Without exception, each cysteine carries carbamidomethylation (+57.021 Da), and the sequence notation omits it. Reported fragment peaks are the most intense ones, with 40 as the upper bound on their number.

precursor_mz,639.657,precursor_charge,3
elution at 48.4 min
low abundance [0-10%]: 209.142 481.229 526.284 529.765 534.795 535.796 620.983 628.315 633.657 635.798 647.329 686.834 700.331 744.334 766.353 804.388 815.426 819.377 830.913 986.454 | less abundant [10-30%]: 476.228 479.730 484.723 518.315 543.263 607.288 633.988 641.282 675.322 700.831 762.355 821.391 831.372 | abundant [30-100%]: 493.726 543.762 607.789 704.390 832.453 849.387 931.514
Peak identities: 476.228 is b_4; 484.723 is b_9-H2O++; 493.726 is b_9++; 518.315 is y_4; 526.284 is y_8-NH3++; 534.795 is y_8++; 543.263 is b_10++; 543.762 is b_10++ M+1; 607.288 is b_11++; 633.657 is precursor-H2O+++; 633.988 is precursor-NH3+++; 647.329 is a_6; 675.322 is b_6; 700.331 is b_12++; 704.390 is y_5; 744.334 is b_7-H2O; 762.355 is b_7; 815.426 is y_6-NH3; 821.391 is a_8; 831.372 is b_8-H2O; 832.453 is y_6; 849.387 is b_8; 931.514 is y_7; 986.454 is b_9
Possible identities: {"GRFDQASSHVQWMVIR": "99%"}
Chemical formula: C84H129N27O23S
Calculated mass: 1915.9475 Da
Explained intensity: 77%
Backbone bonds with an ion: 8 of 15
Observed mass: 1915.949 Da
Order not fixed by the main ion series: G1-D4, Q5-A6, M13-R16

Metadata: Sample origin: Adineta vaga. Conditions of this sample: material: whole animal soluble protein extract. Digested with trypsin. Mass spectrometer: timsTOF Pro.